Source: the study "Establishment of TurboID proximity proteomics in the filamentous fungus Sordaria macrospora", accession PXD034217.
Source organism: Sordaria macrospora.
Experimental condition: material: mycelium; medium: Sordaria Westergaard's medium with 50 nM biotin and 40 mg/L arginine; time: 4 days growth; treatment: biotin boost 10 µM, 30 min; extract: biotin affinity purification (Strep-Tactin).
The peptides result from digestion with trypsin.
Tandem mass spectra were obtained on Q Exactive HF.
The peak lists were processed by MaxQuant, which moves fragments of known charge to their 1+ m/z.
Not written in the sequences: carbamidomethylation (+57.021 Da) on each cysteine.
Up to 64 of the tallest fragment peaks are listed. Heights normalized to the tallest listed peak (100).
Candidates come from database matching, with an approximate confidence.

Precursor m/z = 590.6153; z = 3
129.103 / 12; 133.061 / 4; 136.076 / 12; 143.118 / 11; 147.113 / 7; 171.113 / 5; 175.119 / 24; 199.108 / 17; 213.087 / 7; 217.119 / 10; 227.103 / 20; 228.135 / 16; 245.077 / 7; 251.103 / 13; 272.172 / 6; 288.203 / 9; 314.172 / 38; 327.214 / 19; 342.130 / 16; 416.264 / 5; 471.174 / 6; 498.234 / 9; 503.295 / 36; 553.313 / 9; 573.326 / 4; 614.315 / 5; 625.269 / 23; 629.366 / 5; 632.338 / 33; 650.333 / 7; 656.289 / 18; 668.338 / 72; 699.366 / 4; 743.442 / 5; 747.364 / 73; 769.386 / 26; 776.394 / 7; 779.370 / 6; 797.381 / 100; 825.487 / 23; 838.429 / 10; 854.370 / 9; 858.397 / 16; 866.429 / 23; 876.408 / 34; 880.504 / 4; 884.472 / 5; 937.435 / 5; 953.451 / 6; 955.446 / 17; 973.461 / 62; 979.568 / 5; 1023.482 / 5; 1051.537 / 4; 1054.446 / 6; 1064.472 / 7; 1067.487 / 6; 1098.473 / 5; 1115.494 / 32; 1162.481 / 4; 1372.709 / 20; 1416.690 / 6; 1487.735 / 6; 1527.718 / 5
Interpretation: AVRPEDEPEDESQLR 99%
PTMs: none | Elemental formula: C72H116N22O30 | Calculated monoisotopic mass: 1768.8228 Da | Mass error: +0.7 ppm | Cleavages seen: 12 of 14 | Protein's organism: Sordaria macrospora | Order not shown by the fragments: A1-V2, P4-E5
Fragment ions: {"143.12": "a_2", "171.11": "b_2", "175.12": "y_1", "199.11": "internal PE-CO", "227.10": "internal PE", "245.08": "internal ED", "288.20": "y_2", "327.21": "b_3", "342.13": "internal PED", "416.26": "y_3", "471.17": "internal PEDE", "498.23": "internal RPED", "503.30": "y_4", "553.31": "b_5", "625.27": "b_11-H2O^2", "632.34": "y_5", "650.33": "b_6-H2O", "668.34": "b_6", "747.36": "y_6", "769.39": "a_7", "779.37": "b_7-H2O", "797.38": "b_7", "858.40": "y_7-H2O", "876.41": "y_7", "955.45": "y_8-H2O", "973.46": "y_8", "1023.48": "b_9"}